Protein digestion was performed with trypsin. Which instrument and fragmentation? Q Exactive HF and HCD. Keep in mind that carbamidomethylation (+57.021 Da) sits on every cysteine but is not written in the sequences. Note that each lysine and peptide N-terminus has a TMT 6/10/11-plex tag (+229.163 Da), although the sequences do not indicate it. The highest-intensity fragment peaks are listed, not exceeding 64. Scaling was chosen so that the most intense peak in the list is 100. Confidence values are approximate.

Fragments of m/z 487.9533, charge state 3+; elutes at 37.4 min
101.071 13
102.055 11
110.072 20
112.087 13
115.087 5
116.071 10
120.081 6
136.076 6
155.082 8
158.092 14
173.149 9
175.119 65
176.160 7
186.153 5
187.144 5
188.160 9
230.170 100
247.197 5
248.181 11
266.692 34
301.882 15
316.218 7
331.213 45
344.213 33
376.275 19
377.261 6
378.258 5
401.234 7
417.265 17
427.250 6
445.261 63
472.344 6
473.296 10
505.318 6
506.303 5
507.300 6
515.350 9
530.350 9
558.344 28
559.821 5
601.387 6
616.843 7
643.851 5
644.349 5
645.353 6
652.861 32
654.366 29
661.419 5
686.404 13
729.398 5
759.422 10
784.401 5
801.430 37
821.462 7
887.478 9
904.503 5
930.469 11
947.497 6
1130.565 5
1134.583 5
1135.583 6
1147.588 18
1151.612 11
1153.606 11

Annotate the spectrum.
175.119 is y1, 266.692 is y2++, 661.419 is y3, 331.213 is y3++, 904.503 is y5, 559.821 is y7++, 344.213 is b1, 445.261 is b2, 558.344 is b3, 686.404 is b4, 801.430 is b5, 930.469 is b6, 158.092 is y1-NH3, 515.350 is y2-NH3, 759.422 is y4-NH3, 887.478 is y5-NH3, 427.250 is b2-H2O, 784.401 is b5-NH3, 316.218 is a1, 417.265 is a2, 530.350 is a3, 101.071 is imm(Q), 102.055 is imm(E), 112.087 is imm(R-NH3), 230.170 is intact tag

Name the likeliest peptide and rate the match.
NTLQDEKR - 99%

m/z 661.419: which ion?
m/z 661.419 corresponds to y3, i.e. the last 3 residues (EKR), charge 1+.

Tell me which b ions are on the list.
b1, b2, b3, b4, b5 and b6.

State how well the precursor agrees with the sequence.
The expected m/z is 487.9524, making the error +1.9 ppm.

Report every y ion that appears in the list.
y1, y2, y3, y5 and y7.